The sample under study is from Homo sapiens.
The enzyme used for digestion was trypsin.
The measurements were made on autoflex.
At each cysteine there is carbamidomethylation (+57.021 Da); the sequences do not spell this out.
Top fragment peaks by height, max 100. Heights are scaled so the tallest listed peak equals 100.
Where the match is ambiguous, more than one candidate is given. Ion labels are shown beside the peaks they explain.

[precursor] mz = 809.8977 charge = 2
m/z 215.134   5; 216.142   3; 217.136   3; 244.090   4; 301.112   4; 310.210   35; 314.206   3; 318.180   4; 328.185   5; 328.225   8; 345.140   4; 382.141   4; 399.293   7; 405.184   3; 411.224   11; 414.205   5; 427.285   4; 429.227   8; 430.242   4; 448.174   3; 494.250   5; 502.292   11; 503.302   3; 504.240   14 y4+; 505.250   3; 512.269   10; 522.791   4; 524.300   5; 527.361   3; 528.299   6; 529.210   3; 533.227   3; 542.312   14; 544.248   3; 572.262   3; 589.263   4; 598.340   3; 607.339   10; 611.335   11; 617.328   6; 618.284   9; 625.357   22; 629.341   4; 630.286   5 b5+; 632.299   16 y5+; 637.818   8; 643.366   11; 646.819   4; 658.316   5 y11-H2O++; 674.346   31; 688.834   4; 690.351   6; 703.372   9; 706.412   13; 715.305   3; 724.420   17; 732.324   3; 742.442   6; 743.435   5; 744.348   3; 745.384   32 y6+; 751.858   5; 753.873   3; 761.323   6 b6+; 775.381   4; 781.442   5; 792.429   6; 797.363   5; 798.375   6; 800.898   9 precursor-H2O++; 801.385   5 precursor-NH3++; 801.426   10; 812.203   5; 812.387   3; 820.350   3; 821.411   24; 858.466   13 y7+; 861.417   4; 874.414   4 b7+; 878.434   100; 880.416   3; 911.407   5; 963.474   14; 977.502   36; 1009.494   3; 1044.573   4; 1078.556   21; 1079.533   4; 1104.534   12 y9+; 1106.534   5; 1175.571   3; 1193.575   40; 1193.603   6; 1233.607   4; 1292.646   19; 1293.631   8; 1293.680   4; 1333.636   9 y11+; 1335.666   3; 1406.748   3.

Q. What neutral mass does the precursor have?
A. Evaluating 2 × (m/z − 1.00728) gives 1617.781 Da.

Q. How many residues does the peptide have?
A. 13 residues in total.

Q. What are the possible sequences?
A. VWTQDMILQVDDR 0.99
Probably co-isolated: LTIVDTVGFGDQINK, 2+, precursor 810.43. Ions: b3+ 328.225, y5+ 617.328, b6+ 643.366, y6+ 674.346, y7+ 821.411, y8+ 878.434, y9+ 977.502, y10+ 1078.556, y11+ 1193.575, y12+ 1292.646